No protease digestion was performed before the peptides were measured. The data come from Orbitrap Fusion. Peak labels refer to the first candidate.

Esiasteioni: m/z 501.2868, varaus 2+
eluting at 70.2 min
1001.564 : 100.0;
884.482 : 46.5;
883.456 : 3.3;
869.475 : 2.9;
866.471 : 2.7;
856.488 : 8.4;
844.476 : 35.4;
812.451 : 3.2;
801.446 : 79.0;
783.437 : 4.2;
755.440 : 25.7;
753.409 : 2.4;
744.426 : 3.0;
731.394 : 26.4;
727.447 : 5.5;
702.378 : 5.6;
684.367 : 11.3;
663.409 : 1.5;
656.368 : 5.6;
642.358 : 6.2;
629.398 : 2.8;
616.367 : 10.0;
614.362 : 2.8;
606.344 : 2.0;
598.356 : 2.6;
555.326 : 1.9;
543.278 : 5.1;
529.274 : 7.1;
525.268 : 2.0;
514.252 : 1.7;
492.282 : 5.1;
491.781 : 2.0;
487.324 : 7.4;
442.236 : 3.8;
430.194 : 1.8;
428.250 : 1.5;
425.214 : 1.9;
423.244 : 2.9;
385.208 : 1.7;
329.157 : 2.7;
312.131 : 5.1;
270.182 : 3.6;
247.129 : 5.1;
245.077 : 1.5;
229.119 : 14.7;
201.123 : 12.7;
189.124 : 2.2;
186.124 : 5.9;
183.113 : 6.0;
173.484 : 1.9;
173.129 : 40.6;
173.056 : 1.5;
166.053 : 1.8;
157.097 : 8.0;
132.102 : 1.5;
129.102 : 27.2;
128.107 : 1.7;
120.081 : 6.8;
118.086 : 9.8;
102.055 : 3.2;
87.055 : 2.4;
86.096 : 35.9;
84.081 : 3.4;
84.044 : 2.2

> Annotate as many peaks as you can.
118.086  y1 +V
247.129  y2 +E
629.398  y5 +RIL
744.426  y6 +D
801.446  y7 +G
201.123  b2 +SL
529.274  b5 +GDR
642.358  b6 +I
755.440  b7 +L
884.482  b8 +E
229.119  y2-H2O
783.437  y7-H2O
183.113  b2-H2O
866.471  b8-H2O
173.129  a2
614.362  a6
727.447  a7
856.488  a8
492.282  prec-H2O^2
1001.564  prec
173.056  int. GD
329.157  int. GDR
84.044  E-H2O immonium
86.096  L/I immonium
102.055  E immonium

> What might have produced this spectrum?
{"SLGDRILEV": "firm, 99%"}

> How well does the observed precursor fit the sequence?
A theoretical m/z of 501.2849 puts the error at +3.7 ppm.

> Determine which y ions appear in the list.
y1, y2, y5, y6 and y7.

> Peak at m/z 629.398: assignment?
Peak m/z 629.398 -> y5: the last 5 residues (RILEV), charge 1+.